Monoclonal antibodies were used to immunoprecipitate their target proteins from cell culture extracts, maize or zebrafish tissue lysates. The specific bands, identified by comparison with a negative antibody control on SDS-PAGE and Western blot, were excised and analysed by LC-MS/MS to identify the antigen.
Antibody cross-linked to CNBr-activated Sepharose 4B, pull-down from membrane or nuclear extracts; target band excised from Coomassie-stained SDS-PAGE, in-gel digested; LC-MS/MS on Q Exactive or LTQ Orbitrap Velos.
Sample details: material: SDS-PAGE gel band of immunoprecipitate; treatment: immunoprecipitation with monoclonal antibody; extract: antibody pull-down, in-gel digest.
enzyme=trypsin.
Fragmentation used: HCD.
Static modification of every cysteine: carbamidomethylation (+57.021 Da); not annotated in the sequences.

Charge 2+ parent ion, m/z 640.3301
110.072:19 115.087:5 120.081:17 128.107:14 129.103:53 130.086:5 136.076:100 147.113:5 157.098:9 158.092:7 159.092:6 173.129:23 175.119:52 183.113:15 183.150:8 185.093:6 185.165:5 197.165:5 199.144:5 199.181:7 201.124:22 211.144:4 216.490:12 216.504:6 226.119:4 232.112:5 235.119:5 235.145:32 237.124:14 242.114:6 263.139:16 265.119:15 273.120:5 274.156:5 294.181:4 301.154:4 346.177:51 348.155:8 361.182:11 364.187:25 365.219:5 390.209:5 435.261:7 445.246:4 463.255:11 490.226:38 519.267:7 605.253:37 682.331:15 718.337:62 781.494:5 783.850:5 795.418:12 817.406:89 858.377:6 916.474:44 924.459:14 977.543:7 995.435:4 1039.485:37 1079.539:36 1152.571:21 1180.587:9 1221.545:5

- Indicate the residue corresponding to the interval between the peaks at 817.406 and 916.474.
  That is a gap of 99.068, so it matches valine (V) (residue mass 99.068).

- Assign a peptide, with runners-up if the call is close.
  VTYVVLDEADR [high, 90%]; or VTYVVIDEADR [very low, 10%]
The sequence fits with Ile and with Leu.

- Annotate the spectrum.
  {"136.076": "Y immonium", "158.092": "y1-17", "173.129": "a2", "175.119": "y1", "183.113": "b2-18", "199.144": "int VV", "201.124": "b2", "235.145": "int YV-28", "237.124": "int TY-28", "263.139": "int YV", "265.119": "int TY", "273.120": "y2-17", "346.177": "b3-18", "361.182": "y3", "364.187": "b3", "435.261": "a4", "445.246": "b4-18", "463.255": "b4", "490.226": "y4", "605.253": "y5", "718.337": "y6", "817.406": "y7", "916.474": "y8", "1079.539": "y9", "1180.587": "y10"}

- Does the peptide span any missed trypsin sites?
  None present.

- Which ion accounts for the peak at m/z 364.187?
  Identity of m/z 364.187: b3 - the first 3 residues (VTY), charge 1+.